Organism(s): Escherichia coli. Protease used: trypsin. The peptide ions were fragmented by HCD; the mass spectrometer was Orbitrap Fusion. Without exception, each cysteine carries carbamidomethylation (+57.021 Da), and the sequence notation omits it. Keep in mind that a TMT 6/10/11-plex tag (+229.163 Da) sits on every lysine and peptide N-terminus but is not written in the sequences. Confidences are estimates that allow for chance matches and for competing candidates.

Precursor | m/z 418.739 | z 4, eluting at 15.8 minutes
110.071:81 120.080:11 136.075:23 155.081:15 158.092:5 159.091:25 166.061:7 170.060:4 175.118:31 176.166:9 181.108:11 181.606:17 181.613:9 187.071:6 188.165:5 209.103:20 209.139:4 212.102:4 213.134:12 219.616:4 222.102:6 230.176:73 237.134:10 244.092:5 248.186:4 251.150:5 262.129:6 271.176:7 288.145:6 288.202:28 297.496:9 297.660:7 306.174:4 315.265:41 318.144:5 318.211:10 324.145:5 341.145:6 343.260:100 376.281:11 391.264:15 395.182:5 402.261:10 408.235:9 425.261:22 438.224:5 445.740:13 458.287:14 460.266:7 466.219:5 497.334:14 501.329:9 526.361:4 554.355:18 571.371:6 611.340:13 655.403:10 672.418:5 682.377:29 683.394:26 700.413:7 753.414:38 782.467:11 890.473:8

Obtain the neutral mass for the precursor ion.
From (m/z − 1.00728) × 4 we get 1670.927 Da.

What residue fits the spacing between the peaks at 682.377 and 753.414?
That is a gap of 71.037, so it matches alanine (A) (residue mass 71.037).

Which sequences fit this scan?
LPGGEVHAAWHLR - 0.99

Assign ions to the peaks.
y1 = 175.118, y2 = 288.202, y3 = 425.261, y3^2 = 213.134, y4 = 611.340, y4^2 = 306.174, y5 = 682.377, y6 = 753.414, y7 = 890.473, y7^2 = 445.740, y7^3 = 297.496, b5 = 683.394, b6 = 782.467, b7^2 = 460.266, y1-17 = 158.092, y2-17 = 271.176, y3-17 = 408.235, y4-17^2 = 297.660, int(PG) = 155.081, int(HA-28) = 181.108, int(GE) = 187.071, int(HA) = 209.103, int(VH-28) = 209.139, int(PGG) = 212.102, int(VH) = 237.134, int(GGE) = 244.092, int(HL) = 251.150, int(WH) = 324.145, int(PGGE) = 341.145, int(AWH) = 395.182, int(HAAW) = 466.219, H immonium = 110.071, W immonium = 159.091

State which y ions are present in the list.
y1, y2, y3, y4, y5, y6 and y7.

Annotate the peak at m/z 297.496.
That's y7^3 at m/z 297.496, in other words the last 7 residues (HAAWHLR), charge 3+.

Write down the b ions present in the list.
b5, b6 and b7.